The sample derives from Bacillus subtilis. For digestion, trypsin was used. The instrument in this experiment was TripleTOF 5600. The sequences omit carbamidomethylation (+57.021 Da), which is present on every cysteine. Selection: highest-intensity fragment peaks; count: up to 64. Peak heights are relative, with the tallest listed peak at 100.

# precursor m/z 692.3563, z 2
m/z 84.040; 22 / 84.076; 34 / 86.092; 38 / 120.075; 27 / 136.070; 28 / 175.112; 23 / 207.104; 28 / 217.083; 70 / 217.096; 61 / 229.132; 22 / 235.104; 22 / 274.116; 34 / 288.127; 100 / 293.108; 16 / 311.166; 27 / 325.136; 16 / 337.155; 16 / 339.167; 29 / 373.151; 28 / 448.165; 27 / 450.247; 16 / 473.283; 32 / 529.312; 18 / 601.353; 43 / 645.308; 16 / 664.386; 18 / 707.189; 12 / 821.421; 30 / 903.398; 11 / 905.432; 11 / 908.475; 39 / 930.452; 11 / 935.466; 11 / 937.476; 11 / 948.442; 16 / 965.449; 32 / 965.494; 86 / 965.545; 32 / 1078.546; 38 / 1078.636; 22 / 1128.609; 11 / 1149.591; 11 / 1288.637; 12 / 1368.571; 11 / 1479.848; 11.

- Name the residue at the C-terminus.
  R, that is, arginine.

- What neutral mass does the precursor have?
  It is 1382.698 Da, since (m/z − 1.00728) × 2 gives that value.

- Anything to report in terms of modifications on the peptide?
  No.

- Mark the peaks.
  217.096: b2-H2O, 229.132: y2-NH3, 235.104: b2, 473.283: y5, 601.353: y6, 821.421: y8, 908.475: y9, 948.442: y10-NH3, 965.494: y10, 1078.546: y11, 1149.591: y12

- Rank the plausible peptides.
  FSAIGSGYQGGLAR
Conf.: 0.99
Alternative assignments: none

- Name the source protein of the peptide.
  General stress protein 16U (yceD, P80875), residues 170 to 183.

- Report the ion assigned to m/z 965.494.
  m/z 965.494 represents y10, namely the last 10 residues (GSGYQGGLAR), charge 1+.

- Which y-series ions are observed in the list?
  y5, y6, y8, y9, y10, y11 and y12.